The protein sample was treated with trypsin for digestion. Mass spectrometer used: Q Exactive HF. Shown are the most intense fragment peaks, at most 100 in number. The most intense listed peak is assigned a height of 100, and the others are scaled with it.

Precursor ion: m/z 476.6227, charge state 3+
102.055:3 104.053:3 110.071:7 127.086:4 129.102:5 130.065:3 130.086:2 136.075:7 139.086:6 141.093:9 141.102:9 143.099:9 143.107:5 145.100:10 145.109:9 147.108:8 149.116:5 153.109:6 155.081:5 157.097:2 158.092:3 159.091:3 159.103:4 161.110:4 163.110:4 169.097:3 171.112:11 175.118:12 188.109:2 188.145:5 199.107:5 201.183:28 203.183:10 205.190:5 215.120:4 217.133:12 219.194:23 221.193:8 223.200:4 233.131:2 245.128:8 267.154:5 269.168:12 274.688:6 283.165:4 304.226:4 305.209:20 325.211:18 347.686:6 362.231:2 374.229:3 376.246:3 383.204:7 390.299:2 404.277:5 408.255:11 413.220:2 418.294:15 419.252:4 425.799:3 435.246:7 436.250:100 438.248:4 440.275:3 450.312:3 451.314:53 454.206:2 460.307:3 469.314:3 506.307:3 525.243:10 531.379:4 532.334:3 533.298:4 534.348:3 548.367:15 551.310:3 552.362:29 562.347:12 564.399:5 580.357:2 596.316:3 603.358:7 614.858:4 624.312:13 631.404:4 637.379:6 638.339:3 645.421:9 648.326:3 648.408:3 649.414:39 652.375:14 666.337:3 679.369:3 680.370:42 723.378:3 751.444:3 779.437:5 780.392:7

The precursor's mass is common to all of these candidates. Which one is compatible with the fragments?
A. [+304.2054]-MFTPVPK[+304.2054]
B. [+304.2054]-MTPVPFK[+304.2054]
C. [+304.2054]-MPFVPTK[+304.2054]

Which one? C, [+304.2054]-MPFVPTK[+304.2054]. Matches among the b and y ions: 4 for A, 2 for B and 8 for C.

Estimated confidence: secure, 99%
Fragment annotation: y1 = 451.31 | y2 = 552.36 | y3 = 649.41 | y3^2 = 325.21 | b1 = 436.25 | b2 = 533.30 | b3 = 680.37 | b4 = 779.44 | y2-H2O = 534.35 | y3-H2O = 631.40 | a1 = 408.26 | a3 = 652.38 | a4 = 751.44 | imm(M) = 104.05 | tag ion = 305.21